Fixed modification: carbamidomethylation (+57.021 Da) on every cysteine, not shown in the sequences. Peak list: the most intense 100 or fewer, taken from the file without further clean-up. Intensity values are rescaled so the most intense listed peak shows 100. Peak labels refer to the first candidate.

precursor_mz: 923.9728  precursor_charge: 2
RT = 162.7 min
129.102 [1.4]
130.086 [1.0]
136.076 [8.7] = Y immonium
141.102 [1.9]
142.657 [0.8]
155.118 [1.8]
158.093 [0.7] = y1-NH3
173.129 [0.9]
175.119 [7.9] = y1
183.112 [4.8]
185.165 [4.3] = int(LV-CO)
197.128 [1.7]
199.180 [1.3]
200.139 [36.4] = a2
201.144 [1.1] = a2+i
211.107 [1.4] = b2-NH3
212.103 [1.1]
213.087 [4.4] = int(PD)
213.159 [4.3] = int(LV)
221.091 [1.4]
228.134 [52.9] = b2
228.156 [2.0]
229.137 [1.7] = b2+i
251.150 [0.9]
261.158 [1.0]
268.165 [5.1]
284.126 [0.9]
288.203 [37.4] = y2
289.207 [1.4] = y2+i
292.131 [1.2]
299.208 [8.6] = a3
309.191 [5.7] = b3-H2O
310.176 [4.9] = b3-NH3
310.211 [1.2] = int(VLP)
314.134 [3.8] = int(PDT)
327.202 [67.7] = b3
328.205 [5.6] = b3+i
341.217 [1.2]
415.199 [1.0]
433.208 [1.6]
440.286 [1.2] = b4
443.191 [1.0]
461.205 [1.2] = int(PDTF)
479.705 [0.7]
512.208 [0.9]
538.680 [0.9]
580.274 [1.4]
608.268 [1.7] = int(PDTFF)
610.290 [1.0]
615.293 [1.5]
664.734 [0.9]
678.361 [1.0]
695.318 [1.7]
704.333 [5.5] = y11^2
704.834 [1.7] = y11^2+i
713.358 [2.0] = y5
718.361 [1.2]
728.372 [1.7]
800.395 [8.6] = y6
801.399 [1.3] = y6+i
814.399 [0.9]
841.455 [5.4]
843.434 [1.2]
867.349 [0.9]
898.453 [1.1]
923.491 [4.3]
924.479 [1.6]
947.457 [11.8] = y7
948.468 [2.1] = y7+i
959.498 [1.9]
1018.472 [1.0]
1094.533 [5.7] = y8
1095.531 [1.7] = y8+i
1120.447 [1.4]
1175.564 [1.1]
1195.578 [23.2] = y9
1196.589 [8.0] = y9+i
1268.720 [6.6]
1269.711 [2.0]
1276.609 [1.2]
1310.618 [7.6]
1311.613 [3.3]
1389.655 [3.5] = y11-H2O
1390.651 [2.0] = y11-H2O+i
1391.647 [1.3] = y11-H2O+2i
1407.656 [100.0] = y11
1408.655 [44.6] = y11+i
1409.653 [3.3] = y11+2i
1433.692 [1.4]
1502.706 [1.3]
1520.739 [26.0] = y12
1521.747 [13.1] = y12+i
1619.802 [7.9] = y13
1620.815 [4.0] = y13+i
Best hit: NLVLPDTFFSFYDLR [99%]
Modified residues: none
Calculated mass: 1845.9301 Da
Taxon: Mus musculus

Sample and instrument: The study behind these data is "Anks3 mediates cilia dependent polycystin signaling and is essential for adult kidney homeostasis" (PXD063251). Source organism: Mus musculus. enzyme=trypsin. Spectra were acquired on Q Exactive Plus.